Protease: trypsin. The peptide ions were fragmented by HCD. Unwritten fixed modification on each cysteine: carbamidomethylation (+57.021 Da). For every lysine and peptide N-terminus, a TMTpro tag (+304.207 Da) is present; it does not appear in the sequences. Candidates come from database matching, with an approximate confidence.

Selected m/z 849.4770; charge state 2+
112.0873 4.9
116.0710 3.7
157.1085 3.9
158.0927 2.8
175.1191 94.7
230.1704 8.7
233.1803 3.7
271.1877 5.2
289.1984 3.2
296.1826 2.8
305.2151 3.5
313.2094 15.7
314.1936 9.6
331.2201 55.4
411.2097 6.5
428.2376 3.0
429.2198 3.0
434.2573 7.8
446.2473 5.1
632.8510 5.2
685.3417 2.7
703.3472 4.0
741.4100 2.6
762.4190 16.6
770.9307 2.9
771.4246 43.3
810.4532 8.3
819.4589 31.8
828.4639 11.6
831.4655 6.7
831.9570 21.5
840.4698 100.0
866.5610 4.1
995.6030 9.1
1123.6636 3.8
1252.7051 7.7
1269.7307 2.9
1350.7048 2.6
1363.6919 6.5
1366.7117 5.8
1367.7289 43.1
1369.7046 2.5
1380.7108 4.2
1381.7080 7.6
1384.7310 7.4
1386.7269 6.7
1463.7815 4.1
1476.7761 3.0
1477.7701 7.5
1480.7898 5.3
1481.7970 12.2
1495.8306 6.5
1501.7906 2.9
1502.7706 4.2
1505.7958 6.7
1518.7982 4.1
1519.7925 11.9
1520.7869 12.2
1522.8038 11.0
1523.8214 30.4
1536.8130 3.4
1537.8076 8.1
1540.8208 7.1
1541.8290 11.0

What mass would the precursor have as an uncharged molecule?
Evaluating 2 × (m/z − 1.00728) gives 1696.939 Da.

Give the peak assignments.
y1 +R at 175.1191; y2 +R at 331.2201; y3 +D at 446.2473; y5 +QE at 703.3472; y7++ +KE at 632.8510; b1 +E at 434.2573; b2 +K at 866.5610; b3 +E at 995.6030; b4 +Q at 1123.6636; b5 +E at 1252.7051; b6 +D at 1367.7289; b7 +R at 1523.8214; b7++ at 762.4190; y1-H2O at 157.1085; y1-NH3 at 158.0927; y2-H2O at 313.2094; y2-NH3 at 314.1936; y3-H2O at 428.2376; y3-NH3 at 429.2198; y5-H2O at 685.3417; b6-NH3 at 1350.7048; a7 at 1495.8306; p-H2O++ at 840.4698; internal KEQE at 819.4589; immonium R-NH3 at 112.0873; tag ion at 305.2151

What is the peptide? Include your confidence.
EKEQEDRR 99%

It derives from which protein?
Src substrate cortactin (CTTN, Q14247, Homo sapiens), residues 360 to 367.

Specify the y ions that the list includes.
y1, y2, y3, y5 and y7.

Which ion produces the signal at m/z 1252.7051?
The ion observed at m/z 1252.7051 is b5. It represents the first 5 residues (EKEQE), charge 1+.

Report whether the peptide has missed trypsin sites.
The chain stayed uncut after K2 and R7, which makes 2.